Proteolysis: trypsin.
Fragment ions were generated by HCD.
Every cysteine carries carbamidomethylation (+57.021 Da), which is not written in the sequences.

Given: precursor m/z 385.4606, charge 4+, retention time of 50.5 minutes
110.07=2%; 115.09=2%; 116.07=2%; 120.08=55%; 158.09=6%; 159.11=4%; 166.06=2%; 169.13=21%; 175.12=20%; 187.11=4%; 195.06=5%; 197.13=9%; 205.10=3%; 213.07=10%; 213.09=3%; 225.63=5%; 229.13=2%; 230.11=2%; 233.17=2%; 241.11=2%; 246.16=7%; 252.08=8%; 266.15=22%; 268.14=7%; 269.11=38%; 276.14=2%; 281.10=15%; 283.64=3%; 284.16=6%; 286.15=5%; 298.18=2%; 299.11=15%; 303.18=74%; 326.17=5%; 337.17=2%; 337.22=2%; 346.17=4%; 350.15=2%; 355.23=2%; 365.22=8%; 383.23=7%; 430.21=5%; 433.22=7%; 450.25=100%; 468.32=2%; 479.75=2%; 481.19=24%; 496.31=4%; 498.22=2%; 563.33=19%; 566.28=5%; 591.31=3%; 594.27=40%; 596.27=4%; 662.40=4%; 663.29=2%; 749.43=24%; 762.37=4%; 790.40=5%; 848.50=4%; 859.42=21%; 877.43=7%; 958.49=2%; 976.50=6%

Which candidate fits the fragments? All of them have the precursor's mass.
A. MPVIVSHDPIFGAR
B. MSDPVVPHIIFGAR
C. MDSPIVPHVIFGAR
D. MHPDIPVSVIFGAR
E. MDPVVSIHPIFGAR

D, sequence MHPDIPVSVIFGAR. Matched fragment ions of the b and y series: 7 for A, 7 for B, 9 for C, 16 for D and 7 for E.

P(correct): 99%
Marked peaks: y1 = 175.12, y2 = 246.16, y3 = 303.18, y4 = 450.25, y4^2 = 225.63, y5 = 563.33, y6 = 662.40, y7 = 749.43, y8 = 848.50, b2 = 269.11, b4 = 481.19, b5 = 594.27, b6^2 = 346.17, b7 = 790.40, b8 = 877.43, b9 = 976.50, y1-NH3 = 158.09, y2-NH3 = 229.13, y3-NH3 = 286.15, y4-NH3 = 433.22, b8-H2O = 859.42, b8-H2O^2 = 430.21, b9-H2O = 958.49, b9-H2O^2 = 479.75, a2 = 241.11, a5 = 566.28, internal VS-CO = 159.11, internal PV-CO = 169.13, internal VS = 187.11, internal PV = 197.13, internal FG = 205.10, internal PD = 213.09, internal PVS-H2O = 266.15, internal FGA = 276.14, internal PVS = 284.16, internal PDI = 326.17, internal HPD = 350.15, internal PVSV = 383.23, internal PVSVI = 496.31, imm(H) = 110.07, imm(F) = 120.08